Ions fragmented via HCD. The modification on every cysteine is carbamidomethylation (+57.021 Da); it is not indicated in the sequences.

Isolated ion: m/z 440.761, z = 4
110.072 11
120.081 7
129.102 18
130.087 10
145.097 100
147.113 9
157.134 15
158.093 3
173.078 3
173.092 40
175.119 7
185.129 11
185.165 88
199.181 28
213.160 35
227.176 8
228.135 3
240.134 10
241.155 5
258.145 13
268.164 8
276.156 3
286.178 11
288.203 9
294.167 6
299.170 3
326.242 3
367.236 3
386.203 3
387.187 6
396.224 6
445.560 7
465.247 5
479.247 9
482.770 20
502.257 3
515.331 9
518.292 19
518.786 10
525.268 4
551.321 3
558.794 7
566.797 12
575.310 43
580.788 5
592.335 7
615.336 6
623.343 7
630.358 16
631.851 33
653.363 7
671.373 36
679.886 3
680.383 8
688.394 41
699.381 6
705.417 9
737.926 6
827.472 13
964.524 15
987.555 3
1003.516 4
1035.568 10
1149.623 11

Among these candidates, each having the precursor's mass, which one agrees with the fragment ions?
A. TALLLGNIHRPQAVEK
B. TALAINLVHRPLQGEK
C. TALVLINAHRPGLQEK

Answer C: TALVLINAHRPGLQEK. How many b and y ions match? 9 for A, 9 for B and 15 for C.

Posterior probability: 99%
Peak assignments: 145.10: a2, 185.17: internal LV-CO, 575.31: y10++, 688.39: y12++, 173.09: b2, 671.37: y6, 213.16: internal LV, 631.85: y11++, 199.18: internal LI-CO, 482.77: y8++, 518.29: y9++, 129.10: y1-H2O, 964.52: y8, 157.13: internal AL-CO, 258.15: y2-H2O, 827.47: y7, 566.80: y10-NH3++, 286.18: b3, 185.13: internal AL, 1149.62: y10, 110.07: H immonium, 130.09: y1-NH3, 1035.57: y9, 147.11: y1, 479.25: internal NAHR, 268.16: b3-H2O, 227.18: internal LI, 623.34: y11-NH3++, 653.36: y6-H2O, 294.17: internal HR, 737.93: y13++, 396.22: internal PGLQ, 387.19: y3-NH3, 525.27: internal PGLQE, 679.89: y12-NH3++, 228.14: internal IN, 276.16: y2, 386.20: y3-H2O, 326.24: internal LVL, 299.17: internal INA, 367.24: b4-H2O